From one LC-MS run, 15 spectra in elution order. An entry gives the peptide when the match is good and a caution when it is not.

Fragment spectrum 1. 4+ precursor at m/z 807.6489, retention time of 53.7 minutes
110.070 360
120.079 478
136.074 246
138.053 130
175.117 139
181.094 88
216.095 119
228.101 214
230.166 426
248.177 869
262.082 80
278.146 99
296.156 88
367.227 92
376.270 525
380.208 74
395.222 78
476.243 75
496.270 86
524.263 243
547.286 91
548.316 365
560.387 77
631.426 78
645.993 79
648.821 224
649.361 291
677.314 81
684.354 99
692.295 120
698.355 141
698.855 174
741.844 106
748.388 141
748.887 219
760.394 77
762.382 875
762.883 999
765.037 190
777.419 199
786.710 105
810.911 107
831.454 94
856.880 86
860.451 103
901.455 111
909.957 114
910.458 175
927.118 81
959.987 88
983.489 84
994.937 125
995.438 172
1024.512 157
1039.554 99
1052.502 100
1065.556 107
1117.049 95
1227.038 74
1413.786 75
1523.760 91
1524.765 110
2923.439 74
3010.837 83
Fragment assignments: {"376.27": "y1", "548.32": "y3", "649.36": "y4", "777.42": "y5", "1039.55": "b7", "648.82": "b9 2+", "698.36": "b10 2+", "1523.76": "b11", "762.38": "b11 2+", "810.91": "b12 2+", "909.96": "b14 2+", "1117.05": "b18 2+", "760.39": "y5-NH3", "380.21": "y5-H2O 2+", "860.45": "y6-CH4SO", "278.15": "PPT-H2O internal", "296.16": "PPT internal", "395.22": "PPTV internal", "524.26": "PPTVE internal", "230.17": "cleaved tag", "698.86": "b10 2+ M+1", "762.88": "b11 2+ M+1", "910.46": "b14 2+ M+1", "1524.77": "b11 M+1"}
Best match: [TMT6plex]-QEVREPAPC[Carbamidomethyl]VQPPTVEAN[Deamidated]AM[Oxidation]QTGDK[TMT6plex], probability 35%; else [TMT6plex]-QEVREPAPC[Carbamidomethyl]VQPPTVEANAM[Oxidation]QTGDK[TMT6plex] with an M+1 precursor, probability 15%; else none of these, probability 50%

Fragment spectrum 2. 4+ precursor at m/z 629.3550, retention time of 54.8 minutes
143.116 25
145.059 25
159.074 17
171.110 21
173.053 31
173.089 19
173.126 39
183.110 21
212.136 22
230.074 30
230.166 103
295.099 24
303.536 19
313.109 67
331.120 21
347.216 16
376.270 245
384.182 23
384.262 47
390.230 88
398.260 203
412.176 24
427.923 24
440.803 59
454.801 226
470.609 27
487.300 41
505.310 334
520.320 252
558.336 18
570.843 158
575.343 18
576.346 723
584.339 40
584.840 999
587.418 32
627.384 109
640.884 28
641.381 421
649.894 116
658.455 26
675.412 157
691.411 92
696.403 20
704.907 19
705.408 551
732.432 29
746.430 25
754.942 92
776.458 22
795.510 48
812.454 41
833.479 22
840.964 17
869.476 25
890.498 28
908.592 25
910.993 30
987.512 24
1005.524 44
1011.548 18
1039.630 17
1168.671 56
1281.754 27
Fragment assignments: {"376.27": "y1", "505.31": "y2", "576.35": "y3", "675.41": "y4", "776.46": "y5", "833.48": "y6", "890.50": "y7", "1005.52": "y8", "587.42": "b1", "658.46": "b2", "795.51": "b3", "398.26": "b3 2+", "908.59": "b4", "454.80": "b4 2+", "303.54": "b4 3+", "1039.63": "b5", "520.32": "b5 2+", "347.22": "b5 3+", "1168.67": "b6", "584.84": "b6 2+", "390.23": "b6 3+", "1281.75": "b7", "641.38": "b7 2+", "427.92": "b7 3+", "705.41": "b8 2+", "470.61": "b8 3+", "754.94": "b9 2+", "812.45": "b10 2+", "840.96": "b11 2+", "869.48": "b12 2+", "487.30": "y2-H2O", "558.34": "y3-H2O", "987.51": "y8-H2O", "696.40": "b8-H2O 2+", "746.43": "b9-NH3 2+", "910.99": "b13-H2O 2+", "143.12": "VA-CO internal", "145.06": "N[Deamidated]G-CO internal", "159.07": "GT internal", "171.11": "VA internal", "173.05": "N[Deamidated]G internal", "230.07": "N[Deamidated]GG internal", "331.12": "N[Deamidated]GGT internal", "230.17": "cleaved tag"}
Best match: [TMT6plex]-K[TMT6plex]AHLMEIQVN[Deamidated]GGTVAEK[TMT6plex] with an M+1 precursor, probability 90%
Molecular formula: C102[13C]12H192N25[15N]3O32S
Calculated mass: 2512.4292 Da
Protein's organism: Mus musculus

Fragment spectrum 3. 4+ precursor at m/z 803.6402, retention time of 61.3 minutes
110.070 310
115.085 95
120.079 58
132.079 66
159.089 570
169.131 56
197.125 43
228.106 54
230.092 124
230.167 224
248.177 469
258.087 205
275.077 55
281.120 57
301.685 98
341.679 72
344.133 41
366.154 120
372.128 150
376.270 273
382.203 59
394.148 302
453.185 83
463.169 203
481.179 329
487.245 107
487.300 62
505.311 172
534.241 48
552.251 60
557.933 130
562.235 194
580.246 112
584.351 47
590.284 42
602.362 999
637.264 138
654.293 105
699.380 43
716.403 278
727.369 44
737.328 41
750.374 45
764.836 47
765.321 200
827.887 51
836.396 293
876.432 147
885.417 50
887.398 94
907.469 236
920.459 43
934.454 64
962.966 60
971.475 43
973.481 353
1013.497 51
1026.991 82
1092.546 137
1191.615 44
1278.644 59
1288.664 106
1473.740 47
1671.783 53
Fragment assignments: {"376.27": "y1", "505.31": "y2", "602.36": "y3", "301.69": "y3 2+", "716.40": "y4", "876.43": "y5", "973.48": "y6", "487.25": "y6 2+", "727.37": "b4", "750.37": "b12 2+", "1671.78": "b14", "836.40": "b14 2+", "557.93": "b14 3+", "590.28": "b15 3+", "934.45": "b16 2+", "962.97": "b17 2+", "1026.99": "b18 2+", "487.30": "y2-H2O", "584.35": "y3-H2O", "699.38": "y4-NH3", "827.89": "b14-NH3 2+", "169.13": "PV-CO internal", "197.13": "PV internal", "230.09": "PC[Carbamidomethyl]-CO internal", "258.09": "PC[Carbamidomethyl] internal", "275.08": "C[Carbamidomethyl]N internal", "372.13": "PC[Carbamidomethyl]N internal", "382.20": "PVGQ internal", "110.07": "imm. H", "159.09": "imm. W", "230.17": "cleaved tag"}
Best match: [TMT6plex]-C[Carbamidomethyl]LHSVGQ[Ammonia-loss]PLTGHGDPVGQWPC[Carbamidomethyl]NPEK[TMT6plex], probability 65%; else none of these, probability 35%

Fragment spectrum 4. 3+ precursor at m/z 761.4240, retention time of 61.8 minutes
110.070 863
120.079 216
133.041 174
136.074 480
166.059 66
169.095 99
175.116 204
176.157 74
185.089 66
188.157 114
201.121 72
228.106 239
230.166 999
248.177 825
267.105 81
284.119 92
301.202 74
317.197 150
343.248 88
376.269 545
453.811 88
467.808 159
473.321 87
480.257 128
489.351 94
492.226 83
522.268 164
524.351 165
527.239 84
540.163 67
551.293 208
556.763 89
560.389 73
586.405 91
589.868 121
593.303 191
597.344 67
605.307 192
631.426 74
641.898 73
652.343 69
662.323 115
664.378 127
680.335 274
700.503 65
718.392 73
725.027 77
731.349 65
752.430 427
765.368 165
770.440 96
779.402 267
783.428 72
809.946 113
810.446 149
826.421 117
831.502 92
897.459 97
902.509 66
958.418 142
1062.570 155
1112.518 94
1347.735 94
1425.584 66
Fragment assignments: {"376.27": "y1", "489.35": "y2", "560.39": "y3", "631.43": "y4", "831.50": "y6", "752.43": "y10 2+", "809.95": "y11 2+", "317.20": "b1", "480.26": "b2", "551.29": "b3", "664.38": "b4", "779.40": "b5", "597.34": "b7 2+", "826.42": "b11 2+", "897.46": "b13 2+", "136.07": "imm. Y", "230.17": "cleaved tag", "810.45": "y11 2+ M+1"}
Best match: [TMT6plex]-SYALN[Deamidated]GK[TMT6plex]EEAEAALK[TMT6plex], probability 99%
Molecular formula: C93[13C]12H171N20[15N]3O32
Calculated mass: 2281.2774 Da
Error: -11.9 ppm
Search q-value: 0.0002
Protein's organism: Mus musculus

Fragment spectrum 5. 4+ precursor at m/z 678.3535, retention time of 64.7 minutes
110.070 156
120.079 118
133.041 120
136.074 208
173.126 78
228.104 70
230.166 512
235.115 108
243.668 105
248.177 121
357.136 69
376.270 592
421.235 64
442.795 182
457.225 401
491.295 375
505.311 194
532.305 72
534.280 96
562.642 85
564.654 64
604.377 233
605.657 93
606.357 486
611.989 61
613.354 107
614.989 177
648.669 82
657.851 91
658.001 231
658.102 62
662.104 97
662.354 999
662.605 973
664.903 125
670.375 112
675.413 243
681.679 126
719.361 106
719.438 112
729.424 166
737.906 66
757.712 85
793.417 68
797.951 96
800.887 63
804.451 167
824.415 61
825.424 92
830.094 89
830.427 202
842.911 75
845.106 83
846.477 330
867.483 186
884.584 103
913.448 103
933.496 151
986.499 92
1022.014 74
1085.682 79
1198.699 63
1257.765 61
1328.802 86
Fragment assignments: {"376.27": "y1", "491.30": "y2", "604.38": "y3", "675.41": "y4", "804.45": "y5", "933.50": "y6", "867.48": "y11 2+", "913.45": "b6-CH4SO", "662.35": "parent-CH4SO 4+", "133.04": "imm. C(cam)", "230.17": "cleaved tag", "662.61": "parent-CH4SO 4+ M+1"}
Best match: [TMT6plex]-AM[Oxidation]REEN[Deamidated]GLK[TMT6plex]C[Carbamidomethyl]IEEAIDK[TMT6plex], probability 85%; else none of these, probability 15%
Molecular formula: C106[13C]12H199N26[15N]3O38S2
Calculated mass: 2709.4286 Da
Error: -16.1 ppm

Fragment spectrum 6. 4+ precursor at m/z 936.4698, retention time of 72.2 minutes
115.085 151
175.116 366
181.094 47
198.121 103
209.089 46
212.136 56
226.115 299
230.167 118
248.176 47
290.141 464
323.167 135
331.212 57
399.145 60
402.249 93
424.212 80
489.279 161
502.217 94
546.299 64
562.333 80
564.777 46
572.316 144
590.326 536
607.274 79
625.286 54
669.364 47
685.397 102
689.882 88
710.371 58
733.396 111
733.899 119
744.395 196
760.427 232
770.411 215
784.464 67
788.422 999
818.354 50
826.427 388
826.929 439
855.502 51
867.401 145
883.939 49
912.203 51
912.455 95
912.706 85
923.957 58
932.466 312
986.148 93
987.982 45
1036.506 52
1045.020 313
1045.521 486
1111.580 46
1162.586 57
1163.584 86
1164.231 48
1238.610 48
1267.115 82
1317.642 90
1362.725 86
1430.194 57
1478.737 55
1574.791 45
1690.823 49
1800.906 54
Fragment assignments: {"175.12": "y1", "290.14": "y2", "502.22": "y4", "689.88": "y12 2+", "733.40": "y13 2+", "826.43": "y15 2+", "883.94": "y16 2+", "932.47": "y17 2+", "1045.02": "y19 2+", "331.21": "b1", "402.25": "b2", "489.28": "b3", "590.33": "b4", "788.42": "b6", "923.96": "y17-NH3 2+", "987.98": "y18-NH3 2+", "1036.51": "y19-NH3 2+", "572.32": "b4-H2O", "669.36": "b5-H2O", "770.41": "b6-H2O", "562.33": "a4", "760.43": "a6", "198.12": "PQ-CO internal", "226.12": "PQ internal", "323.17": "PPQ internal", "399.15": "PN[Deamidated]GE internal", "424.21": "TPPQ internal", "230.17": "cleaved tag", "733.90": "y13 2+ M+1", "826.93": "y15 2+ M+1", "1045.52": "y19 2+ M+1"}
Best match: [TMT6plex]-TASTPTPPQTGGSLEPQPN[Deamidated]GESPQVAVIIRPDDR, probability 90%
Molecular formula: C157[13C]4H261N44[15N]O57
Calculated mass: 3741.9013 Da
Error: -13.7 ppm
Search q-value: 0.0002
Protein's organism: Mus musculus

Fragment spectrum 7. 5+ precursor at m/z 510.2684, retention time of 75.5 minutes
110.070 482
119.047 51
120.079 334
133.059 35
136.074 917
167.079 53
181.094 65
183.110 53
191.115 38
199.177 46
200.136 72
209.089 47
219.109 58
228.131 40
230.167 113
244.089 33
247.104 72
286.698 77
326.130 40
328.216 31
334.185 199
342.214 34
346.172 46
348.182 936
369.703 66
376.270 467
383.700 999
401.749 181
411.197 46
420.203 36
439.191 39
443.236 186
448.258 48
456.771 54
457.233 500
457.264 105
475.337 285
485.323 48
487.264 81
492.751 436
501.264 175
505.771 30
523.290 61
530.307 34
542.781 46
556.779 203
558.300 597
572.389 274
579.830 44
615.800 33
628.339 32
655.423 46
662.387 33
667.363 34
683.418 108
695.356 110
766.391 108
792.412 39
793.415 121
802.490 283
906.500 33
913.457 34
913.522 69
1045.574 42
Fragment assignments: {"376.27": "y1", "475.34": "y2", "572.39": "y3", "286.70": "y3 2+", "655.42": "y4", "328.22": "y4 2+", "802.49": "y5", "401.75": "y5 2+", "1045.57": "y7", "523.29": "y7 2+", "579.83": "y8 2+", "487.26": "b3", "558.30": "b4", "695.36": "b5", "348.18": "b5 2+", "766.39": "b6", "383.70": "b6 2+", "913.46": "b7", "457.23": "b7 2+", "492.75": "b8 2+", "556.78": "b9 2+", "913.52": "y6-NH3", "456.77": "y6-H2O 2+", "457.26": "y6-NH3 2+", "628.34": "y9-NH3 2+", "530.31": "a4", "667.36": "a5", "181.09": "T[Dehydrated]P internal", "191.12": "AF-CO internal", "200.14": "NL-CO internal", "219.11": "AF internal", "228.13": "NL internal", "244.09": "DQ internal", "110.07": "imm. H", "120.08": "imm. F", "136.07": "imm. Y", "230.17": "cleaved tag"}
Best match: [TMT6plex]-EGAAHAFAQYNLDQFT[Dehydrated]PVK[TMT6plex], probability 90%
Molecular formula: C112[13C]8H177N27[15N]2O32
Calculated mass: 2546.3324 Da
Error: -10.5 ppm
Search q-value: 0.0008
Protein's organism: Mus musculus

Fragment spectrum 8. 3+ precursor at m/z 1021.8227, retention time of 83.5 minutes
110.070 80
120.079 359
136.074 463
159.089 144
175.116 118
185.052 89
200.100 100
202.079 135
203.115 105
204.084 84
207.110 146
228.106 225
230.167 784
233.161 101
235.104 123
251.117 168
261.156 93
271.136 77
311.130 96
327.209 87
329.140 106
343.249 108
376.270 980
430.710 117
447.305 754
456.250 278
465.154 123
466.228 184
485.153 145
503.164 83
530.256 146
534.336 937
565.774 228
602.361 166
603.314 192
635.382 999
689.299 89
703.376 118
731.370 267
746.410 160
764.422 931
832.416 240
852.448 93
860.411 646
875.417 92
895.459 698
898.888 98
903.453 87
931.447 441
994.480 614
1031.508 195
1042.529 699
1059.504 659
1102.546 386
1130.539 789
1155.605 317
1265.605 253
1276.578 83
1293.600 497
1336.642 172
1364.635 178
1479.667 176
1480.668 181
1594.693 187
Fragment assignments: {"376.27": "y1", "447.31": "y2", "534.34": "y3", "635.38": "y4", "764.42": "y5", "895.46": "y6", "1042.53": "y7", "1155.61": "y8", "327.21": "b3", "456.25": "b4", "603.31": "b5", "731.37": "b6", "860.41": "b7", "430.71": "b7 2+", "931.45": "b8", "466.23": "b8 2+", "1059.50": "b9", "530.26": "b9 2+", "1130.54": "b10", "565.77": "b10 2+", "1293.60": "b11", "1364.64": "b12", "1479.67": "b13", "1594.69": "b14", "746.41": "y5-H2O", "1276.58": "b11-NH3", "703.38": "a6", "832.42": "a7", "903.45": "a8", "1031.51": "a9", "1102.55": "a10", "1265.61": "a11", "1336.64": "a12", "200.10": "AQ internal", "202.08": "NS internal", "207.11": "AY-CO internal", "233.16": "LF-CO internal", "235.10": "AY internal", "261.16": "LF internal", "271.14": "AQA internal", "311.13": "QEA-H2O internal", "329.14": "QEA internal", "465.15": "YADD internal", "120.08": "imm. F", "136.07": "imm. Y", "230.17": "cleaved tag", "1480.67": "b13 M+1"}
Best match: RAVEFQEAQAYADDNSLLFMETSAK[TMT6plex], probability 99%
Molecular formula: C131[13C]4H208N33[15N]O45S
Calculated mass: 3062.4858 Da
Error: -12.9 ppm
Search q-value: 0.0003
Protein's organism: Mus musculus

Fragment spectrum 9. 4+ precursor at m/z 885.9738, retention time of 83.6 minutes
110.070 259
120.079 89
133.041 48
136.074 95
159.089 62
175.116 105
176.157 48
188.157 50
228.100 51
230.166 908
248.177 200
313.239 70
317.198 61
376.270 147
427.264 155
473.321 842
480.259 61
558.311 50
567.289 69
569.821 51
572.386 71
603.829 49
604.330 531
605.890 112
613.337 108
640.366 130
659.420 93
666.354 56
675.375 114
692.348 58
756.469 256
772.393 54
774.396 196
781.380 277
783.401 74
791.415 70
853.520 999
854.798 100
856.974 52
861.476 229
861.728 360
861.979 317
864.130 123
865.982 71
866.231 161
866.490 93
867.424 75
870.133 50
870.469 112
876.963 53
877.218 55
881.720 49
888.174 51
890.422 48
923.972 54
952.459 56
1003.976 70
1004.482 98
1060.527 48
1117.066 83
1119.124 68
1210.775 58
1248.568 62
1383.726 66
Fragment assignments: none made
Best match: none found

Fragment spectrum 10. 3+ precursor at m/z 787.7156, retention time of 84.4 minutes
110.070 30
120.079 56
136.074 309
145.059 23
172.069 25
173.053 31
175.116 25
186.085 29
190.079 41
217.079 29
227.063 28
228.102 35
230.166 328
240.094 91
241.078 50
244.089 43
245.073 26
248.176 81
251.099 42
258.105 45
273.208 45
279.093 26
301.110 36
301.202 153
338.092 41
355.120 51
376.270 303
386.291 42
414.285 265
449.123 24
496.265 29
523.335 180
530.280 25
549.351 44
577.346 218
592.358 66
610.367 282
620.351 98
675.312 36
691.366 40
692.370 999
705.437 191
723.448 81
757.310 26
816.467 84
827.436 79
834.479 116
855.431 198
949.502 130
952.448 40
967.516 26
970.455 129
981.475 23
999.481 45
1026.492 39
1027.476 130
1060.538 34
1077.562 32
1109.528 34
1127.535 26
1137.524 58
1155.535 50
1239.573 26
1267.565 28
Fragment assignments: none made
Best match: unassigned

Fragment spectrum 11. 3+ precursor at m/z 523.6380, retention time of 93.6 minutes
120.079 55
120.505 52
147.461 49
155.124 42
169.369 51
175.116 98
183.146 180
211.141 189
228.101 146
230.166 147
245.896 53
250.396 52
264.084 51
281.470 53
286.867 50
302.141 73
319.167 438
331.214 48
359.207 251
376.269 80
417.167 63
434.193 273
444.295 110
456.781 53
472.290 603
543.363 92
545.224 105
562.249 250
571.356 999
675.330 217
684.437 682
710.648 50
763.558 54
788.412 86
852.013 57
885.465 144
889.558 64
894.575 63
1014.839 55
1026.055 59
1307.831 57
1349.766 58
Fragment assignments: {"175.12": "y1", "319.17": "y3", "434.19": "y4", "562.25": "y5", "675.33": "y6", "788.41": "y7", "885.47": "y8", "359.21": "b1", "472.29": "b2", "571.36": "b3", "684.44": "b4", "894.58": "b6", "302.14": "y3-NH3", "417.17": "y4-NH3", "545.22": "y5-NH3", "331.21": "a1", "444.30": "a2", "543.36": "a3", "183.15": "IP-CO internal", "211.14": "IP internal", "230.17": "cleaved tag"}
Best match: [TMT6plex]-ELVIPLIQN[Deamidated]GSR, probability 99%
Molecular formula: C67[13C]4H122N17[15N]O21
Calculated mass: 1567.9136 Da
Error: -13.7 ppm
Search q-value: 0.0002
Protein's organism: Mus musculus

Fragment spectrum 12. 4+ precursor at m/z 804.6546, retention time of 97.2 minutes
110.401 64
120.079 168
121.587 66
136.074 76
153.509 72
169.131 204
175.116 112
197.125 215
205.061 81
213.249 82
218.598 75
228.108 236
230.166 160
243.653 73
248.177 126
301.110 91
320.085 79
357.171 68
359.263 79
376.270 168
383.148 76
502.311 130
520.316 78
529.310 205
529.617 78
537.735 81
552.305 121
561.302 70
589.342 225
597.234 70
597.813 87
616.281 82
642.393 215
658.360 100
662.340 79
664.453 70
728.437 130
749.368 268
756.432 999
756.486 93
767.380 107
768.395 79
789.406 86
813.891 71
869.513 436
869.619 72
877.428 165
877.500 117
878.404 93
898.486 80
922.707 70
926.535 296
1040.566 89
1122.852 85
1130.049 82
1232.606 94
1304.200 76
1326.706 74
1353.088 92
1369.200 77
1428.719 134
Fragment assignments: {"376.27": "y1", "502.31": "y3", "589.34": "y4", "749.37": "y5", "877.43": "y6", "1232.61": "y9", "1428.72": "y11", "529.31": "b3", "642.39": "b4", "756.43": "b5", "869.51": "b6", "926.54": "b7", "728.44": "a5", "169.13": "VP-CO internal", "197.13": "VP internal", "205.06": "GM[Oxidation] internal", "301.11": "GNE internal", "320.09": "GM[Oxidation]D internal", "357.17": "ELN internal", "552.31": "PVLNQ internal", "230.17": "cleaved tag"}
Best match: [TMT6plex]-LGELNIGM[Oxidation]DSLGNEVPVLNQQC[Carbamidomethyl]SGS[Dehydrated]K[TMT6plex], probability 30%; else [TMT6plex]-LGELNIGM[Oxidation]DSLGNEVPVLNQQC[Carbamidomethyl]S[Dehydrated]GSK[TMT6plex], probability 10%; else none of these, probability 60%
Same sequence; the site is what is uncertain.

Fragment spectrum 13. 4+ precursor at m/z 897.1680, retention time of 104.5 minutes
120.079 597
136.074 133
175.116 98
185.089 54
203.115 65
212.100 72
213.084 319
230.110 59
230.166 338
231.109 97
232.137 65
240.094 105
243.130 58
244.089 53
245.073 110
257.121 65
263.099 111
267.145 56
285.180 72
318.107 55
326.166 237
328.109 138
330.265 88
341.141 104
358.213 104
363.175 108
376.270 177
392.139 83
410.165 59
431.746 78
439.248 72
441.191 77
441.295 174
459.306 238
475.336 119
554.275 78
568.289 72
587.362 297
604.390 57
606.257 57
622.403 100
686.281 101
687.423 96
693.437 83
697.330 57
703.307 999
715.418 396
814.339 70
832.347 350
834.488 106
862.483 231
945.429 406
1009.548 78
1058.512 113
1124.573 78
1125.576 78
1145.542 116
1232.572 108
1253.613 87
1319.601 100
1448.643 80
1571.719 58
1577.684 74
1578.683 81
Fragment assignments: {"175.12": "y1", "232.14": "y2", "363.18": "y3", "606.26": "y5", "703.31": "y6", "832.35": "y7", "945.43": "y8", "1058.51": "y9", "1145.54": "y10", "1232.57": "y11", "1319.60": "y12", "1448.64": "y13", "1577.68": "y14", "459.31": "b2", "587.36": "b3", "715.42": "b4", "358.21": "b4 2+", "862.48": "b5", "431.75": "b5 2+", "1009.55": "b6", "1124.57": "b7", "1253.61": "b8", "686.28": "y6-NH3", "814.34": "y7-H2O", "441.30": "b2-H2O", "285.18": "b3-H2O 2+", "554.28": "b7-NH3 2+", "330.27": "a1", "687.42": "a4", "834.49": "a5", "185.09": "DP-CO internal", "212.10": "PN internal", "213.08": "DP internal", "230.11": "TQ internal", "243.13": "LE internal", "244.09": "NE internal", "245.07": "DE internal", "257.12": "QQ internal", "263.10": "FD internal", "318.11": "MAD internal", "326.17": "PDL internal", "328.11": "DPD internal", "341.14": "EPN internal", "392.14": "FDE internal", "410.17": "FFD internal", "439.25": "PDLL internal", "441.19": "DPDL internal", "568.29": "PDLLE internal", "697.33": "PDLLEE internal", "120.08": "imm. F", "230.17": "cleaved tag", "1125.58": "b7 M+1", "1578.68": "y14 M+1"}
Best match: K[TMT6plex]TQQFFDEMADPDLLEESSSLLEPNEMGR, probability 99%
Molecular formula: C151[13C]4H242N37[15N]O55S2
Calculated mass: 3584.6854 Da
Error: -11.8 ppm
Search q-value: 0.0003

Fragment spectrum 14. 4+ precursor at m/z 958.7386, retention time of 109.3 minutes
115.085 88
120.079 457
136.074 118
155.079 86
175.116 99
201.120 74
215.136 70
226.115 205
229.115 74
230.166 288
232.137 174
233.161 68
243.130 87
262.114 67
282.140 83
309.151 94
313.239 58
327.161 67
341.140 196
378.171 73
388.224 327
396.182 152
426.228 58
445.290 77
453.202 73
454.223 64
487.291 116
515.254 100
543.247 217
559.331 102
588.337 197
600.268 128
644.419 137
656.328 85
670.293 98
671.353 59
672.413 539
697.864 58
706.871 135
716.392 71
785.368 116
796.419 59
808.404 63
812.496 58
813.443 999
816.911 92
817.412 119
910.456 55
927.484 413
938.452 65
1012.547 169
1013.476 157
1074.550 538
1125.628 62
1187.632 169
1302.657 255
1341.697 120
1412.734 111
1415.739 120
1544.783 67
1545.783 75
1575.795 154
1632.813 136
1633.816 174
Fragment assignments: {"175.12": "y1", "232.14": "y2", "388.22": "y4", "487.29": "y5", "588.34": "y6", "716.39": "y7", "813.44": "y8", "927.48": "y9", "1074.55": "y10", "1187.63": "y11", "1302.66": "y12", "1415.74": "y13", "1544.78": "y14", "672.41": "b4", "1012.55": "b7", "1125.63": "b8", "1341.70": "b10", "671.35": "b10 2+", "1412.73": "b11", "706.87": "b11 2+", "1575.80": "b12", "1632.81": "b13", "816.91": "b13 2+", "796.42": "y8-NH3", "910.46": "y9-NH3", "697.86": "b11-H2O 2+", "808.40": "b13-NH3 2+", "644.42": "a4", "155.08": "GP internal", "201.12": "TV internal", "215.14": "LT internal", "226.12": "PQ internal", "229.12": "DL internal", "243.13": "LE internal", "262.11": "NF internal", "282.14": "PPS internal", "309.15": "PQT-H2O internal", "327.16": "PQT internal", "341.14": "PQD internal", "396.18": "PPSN internal", "426.23": "PQTV internal", "445.29": "SK[TMT6plex] internal", "454.22": "PQDL internal", "543.25": "PPSNF internal", "559.33": "NSK[TMT6plex] internal", "656.33": "PPSNFL internal", "670.29": "PQDLTD internal", "120.08": "imm. F", "136.07": "imm. Y", "230.17": "cleaved tag", "817.41": "b13 2+ M+1", "1545.78": "y14 M+1", "1633.82": "b13 M+1"}
Best match: LNSK[TMT6plex]PQDLTDAYGPPSNFLEIDIFNPQTVGVGR, probability 98%
Molecular formula: C169[13C]4H268N43[15N]O54
Calculated mass: 3830.9682 Da
Error: -11.2 ppm
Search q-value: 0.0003
Protein's organism: Mus musculus

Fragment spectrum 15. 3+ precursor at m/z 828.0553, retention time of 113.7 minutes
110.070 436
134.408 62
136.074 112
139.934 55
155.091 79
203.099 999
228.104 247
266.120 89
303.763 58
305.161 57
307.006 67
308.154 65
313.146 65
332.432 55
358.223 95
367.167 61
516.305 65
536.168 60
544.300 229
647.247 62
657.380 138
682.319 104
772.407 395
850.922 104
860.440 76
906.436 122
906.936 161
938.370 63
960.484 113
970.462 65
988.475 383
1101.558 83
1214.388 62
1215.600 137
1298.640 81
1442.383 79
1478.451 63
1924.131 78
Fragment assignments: {"203.10": "y2", "358.22": "b2", "544.30": "b3", "657.38": "b4", "772.41": "b5", "988.48": "b7", "1101.56": "b8", "1215.60": "b9", "313.15": "y3-H2O", "970.46": "b7-H2O", "1298.64": "b10-CH4SO", "516.31": "a3", "960.48": "a7", "266.12": "HQ internal", "367.17": "THQ internal", "110.07": "imm. H", "136.07": "imm. Y"}
Best match: [TMT6plex]-AGWLDSELNM[Oxidation]FTHQYLQPS, probability 90%
Molecular formula: C109[13C]4H165N26[15N]O34S
Calculated mass: 2481.1838 Da
Error: -16.0 ppm
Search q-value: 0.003
Protein's organism: Mus musculus

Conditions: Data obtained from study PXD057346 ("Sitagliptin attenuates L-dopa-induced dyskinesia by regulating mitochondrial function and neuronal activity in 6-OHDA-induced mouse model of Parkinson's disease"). Sampled organism(s): Mus musculus. Proteolytic enzyme: trypsin. The instrument was Orbitrap Exploris 240, and the fragmentation method was HCD.